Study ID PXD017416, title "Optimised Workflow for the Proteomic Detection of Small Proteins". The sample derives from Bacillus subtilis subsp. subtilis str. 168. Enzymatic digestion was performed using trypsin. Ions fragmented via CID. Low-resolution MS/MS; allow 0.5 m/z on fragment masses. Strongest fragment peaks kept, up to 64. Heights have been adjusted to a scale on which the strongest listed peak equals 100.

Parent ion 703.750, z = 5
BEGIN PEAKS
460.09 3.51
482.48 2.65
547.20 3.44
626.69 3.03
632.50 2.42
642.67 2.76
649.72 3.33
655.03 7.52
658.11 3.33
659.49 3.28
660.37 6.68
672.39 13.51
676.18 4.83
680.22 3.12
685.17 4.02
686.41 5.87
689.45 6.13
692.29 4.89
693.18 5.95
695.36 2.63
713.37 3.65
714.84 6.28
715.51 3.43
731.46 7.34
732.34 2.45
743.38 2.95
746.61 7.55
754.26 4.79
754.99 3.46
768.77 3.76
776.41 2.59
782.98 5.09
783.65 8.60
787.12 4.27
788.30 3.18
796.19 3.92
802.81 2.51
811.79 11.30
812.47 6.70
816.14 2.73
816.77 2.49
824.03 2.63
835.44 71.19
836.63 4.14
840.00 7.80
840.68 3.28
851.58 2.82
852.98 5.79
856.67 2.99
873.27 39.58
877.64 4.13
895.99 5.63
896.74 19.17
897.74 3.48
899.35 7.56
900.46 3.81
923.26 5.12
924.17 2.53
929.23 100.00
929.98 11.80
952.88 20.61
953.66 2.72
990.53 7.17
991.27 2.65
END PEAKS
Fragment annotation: 835.44: y7; 873.27: y24 3+; 896.74: y25 3+; 929.23: y26 3+; 952.88: y27 3+; 547.20: b5; 660.37: b6; 731.46: b7; 783.65: b23 3+; 732.34: b7 isotope; 836.63: y7 isotope
Best match: TGIDC[+57.0215]LAPALGSVHGPYKGEPNLGFKEMEEIGK
Confidence in the match: 90%
Other possibilities: nothing close
Theoretical neutral mass: 3513.7272 Da | Explained intensity: 54% | Bond coverage: 7 of 32 | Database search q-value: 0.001 | Organism: Bacillus subtilis | Precursor neutral mass: 3513.714 Da | Order taken from the database: T1-C5, L10-L23, G24-K26, E27-K33